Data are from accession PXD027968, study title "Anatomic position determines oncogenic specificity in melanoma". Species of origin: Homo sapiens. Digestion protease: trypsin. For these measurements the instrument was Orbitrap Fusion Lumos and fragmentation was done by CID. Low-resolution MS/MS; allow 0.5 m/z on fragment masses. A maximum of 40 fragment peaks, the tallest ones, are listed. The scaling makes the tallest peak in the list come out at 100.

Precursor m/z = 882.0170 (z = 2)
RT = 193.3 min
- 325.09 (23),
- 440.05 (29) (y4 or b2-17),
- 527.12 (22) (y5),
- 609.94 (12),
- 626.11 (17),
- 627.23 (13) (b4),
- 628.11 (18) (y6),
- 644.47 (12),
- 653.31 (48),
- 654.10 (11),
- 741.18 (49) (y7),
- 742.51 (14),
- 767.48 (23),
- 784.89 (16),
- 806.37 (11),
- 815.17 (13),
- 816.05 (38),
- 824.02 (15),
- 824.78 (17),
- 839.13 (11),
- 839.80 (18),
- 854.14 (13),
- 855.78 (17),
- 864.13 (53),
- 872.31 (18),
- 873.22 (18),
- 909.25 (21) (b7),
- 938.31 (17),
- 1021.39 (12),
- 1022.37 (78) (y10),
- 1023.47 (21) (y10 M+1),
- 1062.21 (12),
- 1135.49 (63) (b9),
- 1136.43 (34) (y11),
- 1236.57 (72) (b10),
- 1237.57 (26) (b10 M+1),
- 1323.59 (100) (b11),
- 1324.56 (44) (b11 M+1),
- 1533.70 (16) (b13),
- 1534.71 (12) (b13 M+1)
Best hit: (+229.16)-NIGLNPALLTSPINP (99%)
Theoretical neutral mass: 1762.0192 Da | Mass error: +0.2 ppm | Matched intensity: 57% | Backbone bonds with an ion: 8 of 14 | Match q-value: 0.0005 | Specificity: one end was not made by the enzyme | Order taken from the database: N1-L4, P6-A7, P12-I13, N14-P15